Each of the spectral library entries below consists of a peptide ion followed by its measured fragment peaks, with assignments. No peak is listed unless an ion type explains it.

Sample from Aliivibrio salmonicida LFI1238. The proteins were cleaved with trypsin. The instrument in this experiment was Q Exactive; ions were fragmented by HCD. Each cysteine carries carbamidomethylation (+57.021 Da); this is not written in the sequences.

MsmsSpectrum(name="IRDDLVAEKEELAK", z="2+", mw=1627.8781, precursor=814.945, ions=[(129.102, 85.6, "y1-H2O"), (130.086, 20.3, "y1-NH3"), (147.113, 46.9, "y1"), (218.150, 65.5, "y2"), (253.165, 40.1, "b2-NH3"), (270.192, 22.9, "b2"), (331.234, 45.2, "y3"), (385.218, 20.3, "b3"), (460.276, 35.0, "y4"), (500.244, 59.0, "b4"), (571.309, 28.9, "y5-H2O"), (576.306, 23.6, "b10-H2O^2"), (585.310, 24.5, "b10^2"), (589.319, 23.2, "y5"), (613.330, 37.8, "b5"), (649.832, 35.2, "b11^2"), (650.335, 42.9, "b11^2+i"), (706.374, 38.3, "b12^2"), (712.398, 100.0, "b6"), (717.412, 21.4, "y6"), (741.891, 28.7, "b13^2"), (783.434, 67.6, "b7"), (805.937, 27.0, "parent-H2O^2"), (806.439, 37.6, "parent-NH3^2"), (912.477, 99.6, "b8"), (1040.571, 31.8, "b9"), (1041.577, 33.0, "b9+i"), (1129.646, 22.5, "y10"), (1169.614, 19.8, "b10"), (1298.663, 33.5, "b11")])
Assignment confidence: confident, 99%

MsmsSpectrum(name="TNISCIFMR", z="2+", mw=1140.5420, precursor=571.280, ions=[(86.097, 100.0, "immonium L/I"), (87.056, 4.9, "immonium N"), (120.081, 55.7, "immonium F"), (173.128, 6.1, "IS-CO internal"), (175.119, 12.4, "y1"), (188.103, 5.1, "a2"), (199.071, 5.8, "b2-NH3"), (201.123, 5.9, "IS internal"), (216.098, 62.3, "b2"), (301.186, 6.6, "a3"), (453.228, 5.5, "y3"), (726.341, 9.0, "y5"), (813.373, 19.6, "y6"), (926.457, 6.8, "y7")])
Assignment confidence: confident, 99%

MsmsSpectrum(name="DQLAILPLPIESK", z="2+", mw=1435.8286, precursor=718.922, ions=[(101.071, 10.9, "immonium Q"), (102.055, 7.3, "immonium E"), (129.102, 25.2, "y1-H2O"), (130.086, 6.8, "y1-NH3"), (147.113, 11.2, "y1"), (157.133, 9.9, "LA-CO internal"), (183.149, 18.1, "LP-CO internal"), (185.128, 14.4, "LA internal"), (211.144, 19.3, "LP internal"), (216.098, 7.7, "a2"), (226.082, 10.2, "b2-H2O"), (227.066, 15.0, "b2-NH3"), (227.175, 5.9, "IL internal"), (234.145, 9.9, "y2"), (244.093, 100.0, "b2"), (298.212, 7.5, "LAI internal"), (340.186, 16.1, "PIE internal"), (345.177, 6.7, "y3-H2O"), (357.176, 45.7, "b3"), (363.187, 7.4, "y3"), (411.187, 8.6, "b4-NH3"), (428.214, 31.6, "b4"), (541.298, 6.9, "b5"), (573.324, 50.1, "y5"), (783.460, 39.6, "y7"), (896.544, 19.4, "y8"), (1009.629, 7.8, "y9"), (1080.667, 6.1, "y10")])
Assignment confidence: confident, 99%